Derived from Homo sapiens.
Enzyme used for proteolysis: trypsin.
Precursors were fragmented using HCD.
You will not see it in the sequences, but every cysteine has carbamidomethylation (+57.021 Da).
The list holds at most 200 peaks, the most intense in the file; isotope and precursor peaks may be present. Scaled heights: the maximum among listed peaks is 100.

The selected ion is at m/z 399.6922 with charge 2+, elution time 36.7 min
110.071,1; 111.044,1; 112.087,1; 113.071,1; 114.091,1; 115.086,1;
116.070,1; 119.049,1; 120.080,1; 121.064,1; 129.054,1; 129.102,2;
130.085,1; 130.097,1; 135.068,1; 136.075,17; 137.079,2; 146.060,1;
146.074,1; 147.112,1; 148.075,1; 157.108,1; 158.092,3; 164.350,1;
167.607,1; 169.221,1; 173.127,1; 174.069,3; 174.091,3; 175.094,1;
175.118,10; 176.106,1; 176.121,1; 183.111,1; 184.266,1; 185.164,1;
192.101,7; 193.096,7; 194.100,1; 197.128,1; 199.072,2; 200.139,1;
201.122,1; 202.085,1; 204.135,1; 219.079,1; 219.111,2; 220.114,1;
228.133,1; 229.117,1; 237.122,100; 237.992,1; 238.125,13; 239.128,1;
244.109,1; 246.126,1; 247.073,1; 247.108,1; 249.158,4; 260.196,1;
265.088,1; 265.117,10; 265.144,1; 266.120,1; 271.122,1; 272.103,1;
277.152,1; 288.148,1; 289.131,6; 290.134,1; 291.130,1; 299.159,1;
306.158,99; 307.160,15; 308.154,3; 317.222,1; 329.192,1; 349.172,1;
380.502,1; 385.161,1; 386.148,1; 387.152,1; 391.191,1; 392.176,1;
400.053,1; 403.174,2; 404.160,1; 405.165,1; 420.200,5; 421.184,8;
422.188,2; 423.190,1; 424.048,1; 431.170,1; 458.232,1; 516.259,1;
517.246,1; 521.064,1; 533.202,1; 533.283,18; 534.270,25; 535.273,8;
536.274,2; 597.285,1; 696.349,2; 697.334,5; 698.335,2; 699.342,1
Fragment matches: imm(R-NH3) 112.087; imm(Y) 136.075; imm(Y) 13C 137.079; y1-H2O 157.108; y1-NH3 158.092; y1 175.118; y1 13C 176.121; IN[Deamidated]-CO internal 201.122; N[Deamidated]M-CO internal 219.079; IN[Deamidated] internal 229.117; a2 237.122; a2 13C 238.125; a2 13C2 239.128; N[Deamidated]M internal 247.073; b2-H2O 247.108; YI-CO internal 249.158; b2 265.117; b2 13C 266.120; YI internal 277.152; y2-H2O 288.148; y2-NH3 289.131; y2-NH3 13C 290.134; y2 306.158; y2 13C 307.160; y5^2 349.172; y3-H2O 403.174; y3-NH3 404.160; y3 421.184; y3 13C 422.188; y3 13C2 423.190; y4-H2O 516.259; y4-NH3 517.246; y4 534.270; y4 13C 535.273; y4 13C2 536.274; y5 697.334; y5 13C 698.335; y5 13C2 699.342
Sequence: TYIN[Deamidated]MR - 99%
Monoisotopic mass: 797.3742 Da
Share of listed intensity explained: 81%
Measured neutral mass: 797.370 Da